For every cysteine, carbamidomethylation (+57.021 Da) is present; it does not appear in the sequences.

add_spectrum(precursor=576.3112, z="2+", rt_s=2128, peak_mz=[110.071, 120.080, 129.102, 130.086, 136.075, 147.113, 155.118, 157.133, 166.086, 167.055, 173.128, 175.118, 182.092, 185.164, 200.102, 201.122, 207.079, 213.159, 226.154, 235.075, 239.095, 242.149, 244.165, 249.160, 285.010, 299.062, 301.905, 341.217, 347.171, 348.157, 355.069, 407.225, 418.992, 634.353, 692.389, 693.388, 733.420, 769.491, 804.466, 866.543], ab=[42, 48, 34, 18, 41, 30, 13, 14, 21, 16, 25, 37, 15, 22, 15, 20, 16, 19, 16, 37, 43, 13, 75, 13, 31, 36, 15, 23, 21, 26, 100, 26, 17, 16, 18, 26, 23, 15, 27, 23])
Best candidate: M[Oxidation]SLAVNIYPK
Match probability: 0.99
Modifications: oxidation on M1
Theoretical neutral mass: 1150.6056 Da
Precursor mass error: +1.9 ppm
Backbone bonds with an ion: 7 of 9
Precursor neutral mass: 1150.608 Da
Order taken from the database: M1-S2, N6-I7
Fragment matches:
| m/z | ion |
|---|---|
| 129.102 | y(1)-H2O |
| 130.086 | y(1)-NH3 |
| 136.075 | immonium Y |
| 147.113 | y(1) |
| 207.079 | a(2) |
| 226.154 | y(2)-H2O |
| 235.075 | b(2) |
| 244.165 | y(2) |
| 348.157 | b(3) |
| 407.225 | y(3) |
| 634.353 | y(5) |
| 733.420 | y(6) |
| 804.466 | y(7) |

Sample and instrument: The protease here was trypsin. The spectra come from Q Exactive, and fragmentation was by HCD.